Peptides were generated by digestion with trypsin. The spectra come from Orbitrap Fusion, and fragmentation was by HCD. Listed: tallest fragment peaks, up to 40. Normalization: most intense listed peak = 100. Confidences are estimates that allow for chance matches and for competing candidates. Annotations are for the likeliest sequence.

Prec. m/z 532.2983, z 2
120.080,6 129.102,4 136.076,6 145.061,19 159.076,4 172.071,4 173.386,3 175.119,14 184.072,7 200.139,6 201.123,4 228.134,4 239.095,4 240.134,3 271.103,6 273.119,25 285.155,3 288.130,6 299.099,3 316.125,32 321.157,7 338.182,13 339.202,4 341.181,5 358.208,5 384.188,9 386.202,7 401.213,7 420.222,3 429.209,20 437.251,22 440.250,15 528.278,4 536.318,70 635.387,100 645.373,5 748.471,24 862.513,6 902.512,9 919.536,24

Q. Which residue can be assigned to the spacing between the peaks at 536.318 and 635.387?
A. Subtraction gives 99.069, which matches the residue mass of valine (V) (99.068).

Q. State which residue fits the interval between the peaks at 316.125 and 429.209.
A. A residue mass of 113.084, that of leucine or isoleucine (L/I), matches the observed gap of 113.084.

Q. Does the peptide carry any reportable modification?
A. Yes, the peptide is modified: carbamylation on the N-terminus.

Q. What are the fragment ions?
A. y1 at 175.119 | y2 at 338.182 | y3 at 437.251 | y4 at 536.318 | y5 at 635.387 | y6 at 748.471 | y7 at 862.513 | y8 at 919.536 | b1 at 145.061 | b3 at 316.125 | b4 at 429.209 | b5 at 528.278 | y2-NH3 at 321.157 | y3-NH3 at 420.222 | y8-NH3 at 902.512 | b2-H2O at 184.072 | b3-NH3 at 299.099 | a3 at 288.130 | a4 at 401.213 | int GN at 172.071 | int NI-CO at 200.139 | int NI at 228.134 | int GNI at 285.155 | Y immonium at 136.076

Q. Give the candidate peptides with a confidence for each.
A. (+43.01)-TGNIVVVYR (high, 90%)

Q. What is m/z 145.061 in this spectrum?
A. m/z 145.061, ion b1, the first residue (T), charge 1+.

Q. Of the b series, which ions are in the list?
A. b1, b3, b4 and b5.

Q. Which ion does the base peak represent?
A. m/z 635.387 represents y5, namely the last 5 residues (VVVYR), charge 1+.

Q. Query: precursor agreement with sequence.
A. Referenced to the computed m/z of 532.2984, the error is -0.1 ppm.